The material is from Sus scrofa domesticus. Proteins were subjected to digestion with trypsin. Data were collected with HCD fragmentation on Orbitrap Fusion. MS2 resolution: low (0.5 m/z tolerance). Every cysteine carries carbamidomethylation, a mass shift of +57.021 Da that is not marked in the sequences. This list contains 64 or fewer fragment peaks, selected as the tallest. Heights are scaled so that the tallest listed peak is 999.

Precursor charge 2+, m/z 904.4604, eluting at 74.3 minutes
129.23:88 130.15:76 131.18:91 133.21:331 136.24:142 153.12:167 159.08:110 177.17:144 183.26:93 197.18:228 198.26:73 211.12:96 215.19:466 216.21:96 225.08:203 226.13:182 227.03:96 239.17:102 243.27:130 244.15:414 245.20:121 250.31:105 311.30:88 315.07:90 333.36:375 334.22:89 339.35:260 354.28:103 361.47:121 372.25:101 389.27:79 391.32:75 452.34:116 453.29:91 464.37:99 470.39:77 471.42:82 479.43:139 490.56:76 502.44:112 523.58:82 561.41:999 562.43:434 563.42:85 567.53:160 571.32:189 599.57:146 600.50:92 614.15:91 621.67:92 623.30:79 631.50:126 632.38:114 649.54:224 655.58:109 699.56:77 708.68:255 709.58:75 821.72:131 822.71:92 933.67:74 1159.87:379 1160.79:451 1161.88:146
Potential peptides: {"EIENYPLQLFPMWK": "almost certain, 99%"}
Modifications: none
Formula: C87H126N18O22S
Precursor mass error: +2.6 ppm
Bonds covered: 8 of 13
Observed mass: 1806.906 Da
Residues the ladder does not order: E1-I2, N4-Y5, P6-Q8, W13-K14
Peaks accounted for:
* 333.36 = y2
* 464.37 = y3
* 561.41 = y4
* 708.68 = y5
* 821.72 = y6
* 1159.87 = y9
* 243.27 = b2
* 372.25 = b3
* 649.54 = b5
* 129.23 = y1-H2O
* 354.28 = b3-H2O
* 631.50 = b5-H2O
* 215.19 = a2
* 136.24 = Y immonium
* 562.43 = y4 13C
* 709.58 = y5 13C